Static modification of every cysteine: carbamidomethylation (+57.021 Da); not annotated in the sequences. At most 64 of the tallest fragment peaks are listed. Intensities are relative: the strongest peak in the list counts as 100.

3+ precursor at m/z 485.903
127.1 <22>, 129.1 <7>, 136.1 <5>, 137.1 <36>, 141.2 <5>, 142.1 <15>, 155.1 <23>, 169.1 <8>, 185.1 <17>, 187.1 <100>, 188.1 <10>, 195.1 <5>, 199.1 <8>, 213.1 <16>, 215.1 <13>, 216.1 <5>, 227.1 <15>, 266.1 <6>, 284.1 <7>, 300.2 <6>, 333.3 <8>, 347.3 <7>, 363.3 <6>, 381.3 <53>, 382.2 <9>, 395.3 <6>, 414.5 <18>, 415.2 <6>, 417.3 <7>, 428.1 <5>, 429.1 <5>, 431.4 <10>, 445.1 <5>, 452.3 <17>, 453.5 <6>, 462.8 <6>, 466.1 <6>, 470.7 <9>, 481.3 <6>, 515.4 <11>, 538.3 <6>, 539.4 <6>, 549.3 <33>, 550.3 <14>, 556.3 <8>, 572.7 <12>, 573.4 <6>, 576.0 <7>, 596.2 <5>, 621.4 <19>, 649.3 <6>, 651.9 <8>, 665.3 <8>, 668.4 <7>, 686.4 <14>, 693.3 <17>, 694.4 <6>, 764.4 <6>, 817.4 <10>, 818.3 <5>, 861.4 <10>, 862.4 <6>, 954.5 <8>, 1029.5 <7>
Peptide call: DVPDSQQHPAPEK[Label:13C(6)15N(2)] (99%)
Mods: a heavy SILAC label on K13
Matched intensity: 52%
Backbone bonds with an ion: 8 of 12
Measured neutral mass: 1454.687 Da
Order not shown by the fragments: D1-V2, S5-Q7, P11-E12
Fragment annotation: 137.1 y1-H2O; 155.1 y1; 187.1 a2; 215.1 b2; 227.1 y4^2; 363.3 y3-H2O; 381.3 y3; 382.2 y3+i; 452.3 y4; 453.5 y4+i; 515.4 y9^2; 538.3 b10^2; 549.3 y5; 550.3 y5+i; 572.7 y10^2; 621.4 y11^2; 668.4 y6-H2O; 686.4 y6; 1029.5 y9

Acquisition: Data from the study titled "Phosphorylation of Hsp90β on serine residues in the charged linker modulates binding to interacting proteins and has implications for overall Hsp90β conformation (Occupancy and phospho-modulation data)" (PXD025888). The biological material was derived from Homo sapiens. Data acquired on Orbitrap Fusion. Expect fragment mass errors of up to 0.5 m/z.